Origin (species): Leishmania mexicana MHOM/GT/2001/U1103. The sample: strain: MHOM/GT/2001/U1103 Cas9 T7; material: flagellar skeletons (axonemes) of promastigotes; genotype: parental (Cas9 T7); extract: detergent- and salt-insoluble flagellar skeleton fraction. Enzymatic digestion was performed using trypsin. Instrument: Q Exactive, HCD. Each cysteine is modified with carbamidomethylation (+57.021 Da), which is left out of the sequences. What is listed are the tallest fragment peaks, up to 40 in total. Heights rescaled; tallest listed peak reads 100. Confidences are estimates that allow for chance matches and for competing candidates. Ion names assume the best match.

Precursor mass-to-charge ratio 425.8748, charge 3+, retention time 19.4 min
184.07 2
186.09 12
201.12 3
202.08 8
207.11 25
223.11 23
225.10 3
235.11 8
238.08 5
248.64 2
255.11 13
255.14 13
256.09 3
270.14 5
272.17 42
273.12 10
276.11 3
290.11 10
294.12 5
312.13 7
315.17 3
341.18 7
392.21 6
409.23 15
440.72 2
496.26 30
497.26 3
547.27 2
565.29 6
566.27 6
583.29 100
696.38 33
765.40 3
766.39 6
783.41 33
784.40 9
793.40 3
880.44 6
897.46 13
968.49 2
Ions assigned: 272.17 y_2 +PR, 409.23 y_3 +H, 496.26 y_4 +S, 248.64 y_4^2, 583.29 y_5 +S, 696.38 y_6 +L, 783.41 y_7 +S, 392.21 y_7^2, 897.46 y_8 +N, 968.49 y_9 +A, 255.14 y_2-NH3, 565.29 y_5-H2O, 566.27 y_5-NH3, 765.40 y_7-H2O, 766.39 y_7-NH3, 880.44 y_8-NH3, 440.72 y_8-NH3^2, 290.11 b_3-H2O, 184.07 int(NS-H2O), 186.09 int(AN), 201.12 int(SL), 202.08 int(NS), 207.11 int(YA-CO), 225.10 int(SH), 235.11 int(YA), 255.11 int(ANS-H2O), 273.12 int(ANS), 294.12 int(SSH-H2O), 312.13 int(SSH), 315.17 int(NSL)
Top hit: GSYANSLSSHPR
Estimated confidence: almost certain
Modifications: none
Calculated monoisotopic mass: 1274.6004 Da
Error: +1.7 ppm
Intensity explained: 88%
Backbone bonds with an ion: 8 of 11
Source protein: Uncharacterized protein (LMXM_32_2440, E9B483)
Observed mass: 1274.603 Da